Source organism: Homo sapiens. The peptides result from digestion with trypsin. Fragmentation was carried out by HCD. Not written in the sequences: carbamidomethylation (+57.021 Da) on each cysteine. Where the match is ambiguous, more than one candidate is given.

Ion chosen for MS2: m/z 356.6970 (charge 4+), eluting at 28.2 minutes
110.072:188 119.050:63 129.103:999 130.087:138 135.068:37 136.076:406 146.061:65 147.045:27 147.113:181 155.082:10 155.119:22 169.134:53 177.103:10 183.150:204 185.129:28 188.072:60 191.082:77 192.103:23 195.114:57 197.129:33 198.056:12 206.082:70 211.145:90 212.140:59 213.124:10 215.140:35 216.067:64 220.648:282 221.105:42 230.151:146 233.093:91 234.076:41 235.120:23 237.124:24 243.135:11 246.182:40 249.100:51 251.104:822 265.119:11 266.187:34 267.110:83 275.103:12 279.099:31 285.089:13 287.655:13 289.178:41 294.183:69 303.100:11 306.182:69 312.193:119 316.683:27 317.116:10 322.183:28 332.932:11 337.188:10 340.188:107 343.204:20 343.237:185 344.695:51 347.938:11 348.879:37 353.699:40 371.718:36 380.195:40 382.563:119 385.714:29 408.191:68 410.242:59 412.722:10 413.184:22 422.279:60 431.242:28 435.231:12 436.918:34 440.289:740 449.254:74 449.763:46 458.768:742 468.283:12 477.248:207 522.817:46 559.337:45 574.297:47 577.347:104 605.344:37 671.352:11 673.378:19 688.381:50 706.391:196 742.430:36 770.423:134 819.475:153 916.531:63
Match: DYTKPLEHPPVK
Probability correct: 99%
Chemical formula: C66H102N16O19
Intensity explained: 82%
Cleavages seen: 11 of 11
Source protein: tRNA-splicing endonuclease subunit Sen2 (TSEN2, Q8NCE0)
Organism: Homo sapiens
Precursor neutral mass: 1422.759 Da
Assignments: immonium H 110.072, y1-18 129.103, y1-17 130.087, immonium Y 136.076, y1 147.113, PV-28 internal 169.134, PL-28 internal 183.150, PP internal 195.114, PV internal 197.129, PL internal 211.145, TK-18 internal 212.140, LE-28 internal 215.140, y4(2+) 220.648, TK internal 230.151, HP internal 235.120, YT-28 internal 237.124, LE internal 243.135, y2 246.182, EH-18 internal 249.100, a2 251.104, YT internal 265.119, EH internal 267.110, b2 279.099, y5(2+) 289.178, PPV internal 294.183, y8(3+) 306.182, PLE internal 340.188, y3 343.237, y6-18(2+) 344.695, y9(3+) 348.879, y6(2+) 353.699, LEH internal 380.195, y10(3+) 382.563, y7(2+) 410.242, y4-18 422.279, HPPV internal 431.242, y11(3+) 436.918, y4 440.289, y8-18(2+) 449.763, y8(2+) 458.768, KPLE internal 468.283, PLEH internal 477.248, y9(2+) 522.817, PLEHP internal 574.297, y5 577.347, PLEHPP internal 671.352, y6-18 688.381, y6 706.391, y7 819.475, y8 916.531